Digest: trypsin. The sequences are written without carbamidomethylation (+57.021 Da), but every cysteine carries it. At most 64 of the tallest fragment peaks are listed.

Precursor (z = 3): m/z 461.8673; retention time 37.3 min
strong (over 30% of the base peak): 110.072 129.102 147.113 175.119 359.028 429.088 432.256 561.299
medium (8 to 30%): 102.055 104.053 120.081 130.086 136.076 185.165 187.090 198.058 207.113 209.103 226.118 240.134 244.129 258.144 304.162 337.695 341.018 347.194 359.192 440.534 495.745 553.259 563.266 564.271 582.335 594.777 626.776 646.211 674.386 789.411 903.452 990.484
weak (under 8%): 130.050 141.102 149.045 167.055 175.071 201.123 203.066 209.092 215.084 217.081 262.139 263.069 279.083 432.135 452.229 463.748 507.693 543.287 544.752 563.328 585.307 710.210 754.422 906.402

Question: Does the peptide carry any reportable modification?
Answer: Yes, the peptide bears oxidation on M2.

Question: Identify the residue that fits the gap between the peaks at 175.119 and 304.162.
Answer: It works out to 129.043, which fits glutamate (E) (residue mass 129.043).

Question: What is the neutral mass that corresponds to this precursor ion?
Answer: Neutral mass: 1382.580 Da; formula: (m/z − 1.00728) × 3.

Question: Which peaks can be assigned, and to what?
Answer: 175.119 is y1 +R, 304.162 is y2 +E, 432.256 is y3 +K, 561.299 is y4 +E, 674.386 is y5 +L, 337.695 is y5²⁺, 789.411 is y6 +D, 903.452 is y7 +N, 452.229 is y7²⁺, 990.484 is y8 +S, 495.745 is y8²⁺, 553.259 is y9²⁺ +D, 626.776 is y10²⁺ +M(+15.99), 279.083 is b2 +MM(+15.99), 710.210 is b6, 543.287 is y4-H2O, 594.777 is y10-CH4SO²⁺, 215.084 is b2-CH4SO, 646.211 is b6-CH4SO, 440.534 is prec-CH4SO³⁺, 432.135 is int DSND, 102.055 is imm. E, 104.053 is imm. M

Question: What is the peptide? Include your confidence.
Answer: {"MM(+15.99)DSNDLEKER": "high", "M(+15.99)MDSNDLEKER": "very low"}
These differ only in where the modification sits.